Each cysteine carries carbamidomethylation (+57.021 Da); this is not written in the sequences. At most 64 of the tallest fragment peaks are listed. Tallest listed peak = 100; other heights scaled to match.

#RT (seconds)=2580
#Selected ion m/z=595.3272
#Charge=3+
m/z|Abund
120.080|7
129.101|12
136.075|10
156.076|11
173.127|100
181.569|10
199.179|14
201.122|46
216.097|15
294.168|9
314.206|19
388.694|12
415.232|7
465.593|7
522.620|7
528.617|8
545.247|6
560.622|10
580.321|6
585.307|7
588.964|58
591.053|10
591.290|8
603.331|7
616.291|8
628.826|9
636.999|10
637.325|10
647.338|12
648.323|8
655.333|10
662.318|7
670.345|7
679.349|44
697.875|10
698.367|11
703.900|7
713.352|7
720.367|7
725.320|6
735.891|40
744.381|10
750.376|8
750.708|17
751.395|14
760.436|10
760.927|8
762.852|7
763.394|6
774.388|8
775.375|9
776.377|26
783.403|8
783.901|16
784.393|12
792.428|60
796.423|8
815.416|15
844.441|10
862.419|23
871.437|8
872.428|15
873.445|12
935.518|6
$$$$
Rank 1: SILLTEQALAKAGKGM(+15.99)H 99%
Modifications: oxidation on M16
Explained intensity: 40%
Cleavages seen: 9 of 16
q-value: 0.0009
Species: Homo sapiens
Order not shown by the fragments: S1-I2, E6-L9, G13-M16
Fragment annotation:
y1: 156.076
y5: 545.247
y6: 616.291
y7: 744.381
y8: 815.416
y12 2+: 628.826
y13 2+: 679.349
y14 2+: 735.891
y15 2+: 792.428
b2: 201.122
b3: 314.206
y13-H2O 2+: 670.345
a2: 173.127

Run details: This sample is of Homo sapiens origin. The sample: material: tear fluid; extract: endogenous peptides (10 kDa filtrate). No protease digestion was performed before the peptides were measured. Instrument: Orbitrap Eclipse; fragmentation: HCD.